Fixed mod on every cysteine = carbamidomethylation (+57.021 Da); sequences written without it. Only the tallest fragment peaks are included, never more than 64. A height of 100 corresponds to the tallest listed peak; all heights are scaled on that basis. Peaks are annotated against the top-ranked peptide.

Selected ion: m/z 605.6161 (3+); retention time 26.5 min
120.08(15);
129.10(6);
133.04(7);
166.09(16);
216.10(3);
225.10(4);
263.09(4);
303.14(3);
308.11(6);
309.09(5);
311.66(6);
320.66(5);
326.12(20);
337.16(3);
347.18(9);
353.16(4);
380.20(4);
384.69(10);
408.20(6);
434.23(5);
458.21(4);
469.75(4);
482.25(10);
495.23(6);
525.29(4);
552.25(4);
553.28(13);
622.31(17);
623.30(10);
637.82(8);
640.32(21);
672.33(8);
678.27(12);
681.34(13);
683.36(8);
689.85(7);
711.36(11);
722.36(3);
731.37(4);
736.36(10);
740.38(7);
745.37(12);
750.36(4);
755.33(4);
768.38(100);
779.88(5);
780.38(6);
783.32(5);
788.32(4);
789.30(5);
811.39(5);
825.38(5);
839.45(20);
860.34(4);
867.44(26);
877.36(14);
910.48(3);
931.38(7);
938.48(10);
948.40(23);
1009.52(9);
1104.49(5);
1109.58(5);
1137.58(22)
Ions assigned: 166.09 (y1), 326.12 (y2), 678.27 (y5), 877.36 (y7), 948.40 (y8), 1104.49 (y10), 482.25 (b5), 553.28 (b6), 640.32 (b7), 320.66 (b7^2), 711.36 (b8), 768.38 (b9), 384.69 (b9^2), 867.44 (b10), 434.23 (b10^2), 938.48 (b11), 469.75 (b11^2), 1009.52 (b12), 1137.58 (b13), 637.82 (b14^2), 681.34 (b15^2), 745.37 (b16^2), 825.38 (b17^2), 308.11 (y2-H2O), 788.32 (y6-H2O), 789.30 (y6-NH3), 860.34 (y7-NH3), 931.38 (y8-NH3), 408.20 (b4-NH3), 622.31 (b7-H2O), 311.66 (b7-H2O^2), 347.18 (b8-H2O^2), 750.36 (b9-H2O), 672.33 (b15-H2O^2), 736.36 (b16-H2O^2), 525.29 (a6), 683.36 (a8), 740.38 (a9), 839.45 (a10), 1109.58 (a13), 216.10 (internal SQ), 225.10 (internal HS), 337.16 (internal AQH), 353.16 (internal QHS), 120.08 (imm. F), 133.04 (imm. C(cam))
Best match: RGPNGASAGVAAQHSQCF 0.99
Mods: only the fixed ones
Formula: C74H115N27O25S
Monoisotopic mass: 1813.8278 Da
Neutral mass: 1813.826 Da

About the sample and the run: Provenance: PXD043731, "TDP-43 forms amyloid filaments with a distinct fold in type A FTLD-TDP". Organism(s): Homo sapiens. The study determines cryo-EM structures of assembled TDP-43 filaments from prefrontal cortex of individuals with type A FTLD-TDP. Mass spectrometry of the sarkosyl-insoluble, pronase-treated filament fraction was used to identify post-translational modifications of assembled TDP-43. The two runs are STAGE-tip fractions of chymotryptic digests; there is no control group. Digestion protease: chymotrypsin. Instrument = Orbitrap Eclipse; fragmentation = HCD.